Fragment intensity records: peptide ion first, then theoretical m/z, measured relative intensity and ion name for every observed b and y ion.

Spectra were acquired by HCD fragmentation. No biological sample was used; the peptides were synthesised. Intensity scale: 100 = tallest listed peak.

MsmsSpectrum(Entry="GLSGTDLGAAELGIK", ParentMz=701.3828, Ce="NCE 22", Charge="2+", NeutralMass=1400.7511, mzs=[147.113, 171.113, 258.145, 260.197, 315.166, 317.218, 416.214, 430.302, 531.241, 559.345, 616.330, 630.382, 644.325, 758.441, 843.421, 871.525, 986.552, 1087.599, 1144.621, 1231.653, 1255.653], intensities=[18.0, 24.6, 18.1, 4.3, 6.2, 16.0, 14.1, 9.5, 18.6, 7.1, 78.2, 21.8, 50.4, 100.0, 5.1, 26.5, 33.1, 9.4, 17.3, 16.0, 5.1], assignment=["y1", "b2", "b3", "y2", "b4", "y3", "b5", "y4", "b6", "y5", "y13++", "y6", "b7", "y8", "b10", "y9", "y10", "y11", "y12", "y13", "b14"])

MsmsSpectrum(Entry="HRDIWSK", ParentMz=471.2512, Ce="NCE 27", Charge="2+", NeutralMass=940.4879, mzs=[147.113, 234.145, 294.167, 354.682, 398.198, 409.194, 420.224, 522.278, 533.308, 708.358, 795.390], intensities=[89.3, 95.7, 12.6, 35.0, 58.1, 52.1, 24.1, 39.6, 22.9, 100.0, 62.2], assignment=["y1", "y2", "b2", "b5++", "b6++", "b3", "y3", "b4", "y4", "b5", "b6"])

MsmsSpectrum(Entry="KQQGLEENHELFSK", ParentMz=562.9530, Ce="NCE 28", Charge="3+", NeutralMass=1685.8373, mzs=[147.113, 234.145, 257.161, 380.703, 381.213, 437.725, 494.297, 502.246, 532.760, 555.325, 597.281, 623.340, 651.820, 653.823, 684.367, 715.849, 727.357, 760.399, 770.873, 779.878, 813.410, 874.442, 927.453, 1003.484, 1132.527], intensities=[51.7, 54.3, 8.2, 39.3, 43.7, 53.0, 26.0, 28.8, 23.4, 7.7, 63.1, 52.6, 48.5, 61.9, 20.7, 51.8, 58.1, 32.0, 98.9, 100.0, 26.7, 12.7, 21.7, 10.9, 9.2], assignment=["y1", "y2", "b2", "y6++", "y3", "y7++", "y4", "y8++", "b9++", "b5", "b10++", "y5", "y11++", "b11++", "b6", "y12++", "b12++", "y6", "b13++", "y13++", "b7", "y7", "b8", "y8", "y9"])

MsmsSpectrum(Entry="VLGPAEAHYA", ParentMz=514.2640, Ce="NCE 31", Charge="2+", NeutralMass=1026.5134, mzs=[213.160, 253.118, 270.181, 379.677, 390.177, 408.188, 461.214, 590.257, 661.294, 758.347, 815.368, 928.452], intensities=[34.8, 9.4, 6.4, 50.5, 33.6, 24.7, 21.5, 18.7, 27.1, 23.2, 100.0, 14.8], assignment=["b2", "y2", "b3", "y7++", "y3", "y8++", "y4", "y5", "y6", "y7", "y8", "y9"])

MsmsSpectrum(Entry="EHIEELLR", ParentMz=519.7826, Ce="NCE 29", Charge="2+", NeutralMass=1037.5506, mzs=[175.119, 267.109, 288.203, 380.193, 386.732, 401.287, 455.261, 509.235, 530.330, 638.278, 659.372, 751.362, 772.456, 864.446, 909.515], intensities=[11.9, 59.8, 6.0, 18.7, 0.2, 11.2, 39.2, 2.3, 21.5, 2.2, 74.0, 2.6, 100.0, 0.7, 0.7], assignment=["y1", "b2", "y2", "b3", "y6++", "y3", "y7++", "b4", "y4", "b5", "y5", "b6", "y6", "b7", "y7"])

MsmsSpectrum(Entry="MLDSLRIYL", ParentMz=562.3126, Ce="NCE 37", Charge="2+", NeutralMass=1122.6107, mzs=[132.102, 245.132, 295.165, 360.159, 560.275, 564.350, 677.434, 716.376, 764.466, 829.460, 879.493, 992.578], intensities=[5.6, 8.1, 5.6, 2.5, 1.0, 6.7, 6.8, 13.4, 48.8, 3.5, 100.0, 31.5], assignment=["y1", "b2", "y2", "b3", "b5", "y4", "y5", "b6", "y6", "b7", "y7", "y8"])

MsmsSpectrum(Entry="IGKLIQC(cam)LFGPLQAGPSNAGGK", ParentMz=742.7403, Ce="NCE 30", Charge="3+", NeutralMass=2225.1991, mzs=[147.113, 171.113, 204.134, 261.156, 299.208, 315.664, 332.193, 344.175, 407.236, 412.292, 443.723, 446.236, 525.376, 533.268, 548.791, 565.823, 577.302, 614.350, 630.321, 650.836, 653.434, 687.342, 758.379, 770.439, 813.465, 886.438, 926.549, 999.522, 1073.618, 1096.575, 1130.639, 1153.596, 1300.664, 1340.776], intensities=[4.3, 1.7, 2.8, 12.9, 8.7, 8.1, 11.0, 4.3, 6.9, 12.3, 3.1, 5.6, 17.4, 7.0, 25.2, 3.3, 11.6, 8.9, 43.9, 3.6, 12.1, 100.0, 97.4, 5.7, 14.9, 30.2, 15.4, 14.1, 19.7, 11.0, 28.4, 16.6, 3.7, 7.4], assignment=["y1", "b2", "y2", "y3", "b3", "y7++", "y4", "y8++", "b7++", "b4", "y10++", "y5", "b5", "y6", "y12++", "b10++", "y13++", "b11++", "y7", "y14++", "b6", "y8", "y9", "b14++", "b7", "y10", "b8", "y11", "b9", "y12", "b10", "y13", "y14", "b12"])

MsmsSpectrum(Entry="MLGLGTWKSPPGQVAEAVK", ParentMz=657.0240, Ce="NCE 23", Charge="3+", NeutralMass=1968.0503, mzs=[147.113, 159.113, 245.132, 302.153, 415.237, 449.753, 472.259, 498.280, 517.298, 536.286, 541.796, 573.307, 605.843, 616.366, 698.883, 744.425, 749.407, 762.406, 777.917, 801.446, 834.459, 862.970, 898.499, 919.512, 974.513, 995.552, 1082.584], intensities=[6.6, 3.3, 34.3, 24.8, 12.6, 3.5, 3.5, 51.4, 8.2, 7.4, 6.0, 5.7, 8.3, 6.9, 18.0, 3.7, 12.7, 10.1, 78.2, 6.2, 9.8, 100.0, 21.4, 19.3, 15.6, 8.7, 6.3], assignment=["y1", "y3++", "b2", "b3", "b4", "y9++", "b5", "y10++", "y5", "b10++", "y11++", "b6", "y12++", "y6", "y13++", "y7", "y14++", "b15++", "y15++", "y8", "y16++", "y17++", "y9", "y18++", "b9", "y10", "y11"])